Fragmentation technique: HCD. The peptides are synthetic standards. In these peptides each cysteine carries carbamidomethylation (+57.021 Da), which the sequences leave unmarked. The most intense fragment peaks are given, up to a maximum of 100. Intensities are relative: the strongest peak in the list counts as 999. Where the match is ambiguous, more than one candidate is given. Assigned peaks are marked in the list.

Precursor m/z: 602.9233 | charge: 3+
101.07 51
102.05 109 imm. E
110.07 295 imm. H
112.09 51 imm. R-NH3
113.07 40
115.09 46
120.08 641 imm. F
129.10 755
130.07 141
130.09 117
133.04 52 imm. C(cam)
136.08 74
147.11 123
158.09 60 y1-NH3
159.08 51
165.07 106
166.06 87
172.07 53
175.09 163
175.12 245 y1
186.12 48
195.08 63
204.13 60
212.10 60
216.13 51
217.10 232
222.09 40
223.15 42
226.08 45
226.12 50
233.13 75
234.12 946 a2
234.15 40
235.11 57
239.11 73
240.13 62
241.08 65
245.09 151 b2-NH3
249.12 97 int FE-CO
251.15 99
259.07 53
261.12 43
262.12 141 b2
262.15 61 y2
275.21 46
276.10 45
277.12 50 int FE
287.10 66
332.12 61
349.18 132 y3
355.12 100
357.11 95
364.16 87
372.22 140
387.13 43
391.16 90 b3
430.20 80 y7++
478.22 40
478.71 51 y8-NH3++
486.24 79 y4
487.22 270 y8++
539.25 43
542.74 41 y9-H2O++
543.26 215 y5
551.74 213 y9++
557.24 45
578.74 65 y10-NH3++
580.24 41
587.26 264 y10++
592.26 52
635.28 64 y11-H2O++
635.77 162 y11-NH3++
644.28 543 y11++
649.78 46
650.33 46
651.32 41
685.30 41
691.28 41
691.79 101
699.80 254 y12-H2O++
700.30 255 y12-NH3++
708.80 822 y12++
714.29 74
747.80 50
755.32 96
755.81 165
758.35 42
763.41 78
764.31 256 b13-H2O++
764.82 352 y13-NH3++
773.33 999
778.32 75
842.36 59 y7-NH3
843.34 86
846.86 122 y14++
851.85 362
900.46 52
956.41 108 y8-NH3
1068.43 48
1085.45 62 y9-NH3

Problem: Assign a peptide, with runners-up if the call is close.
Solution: NFEENAENCRGHSSR (99%)

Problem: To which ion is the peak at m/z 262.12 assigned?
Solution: That peak, m/z 262.12, is b2: the first 2 residues (NF), charge 1+.

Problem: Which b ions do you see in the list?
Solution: b2 and b3.

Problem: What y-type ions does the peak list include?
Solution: y1, y2, y3, y4, y5, y7, y8, y9, y10, y11, y12 and y14.

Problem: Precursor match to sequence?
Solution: From the calculated m/z, 602.9239, an error of -1.0 ppm follows.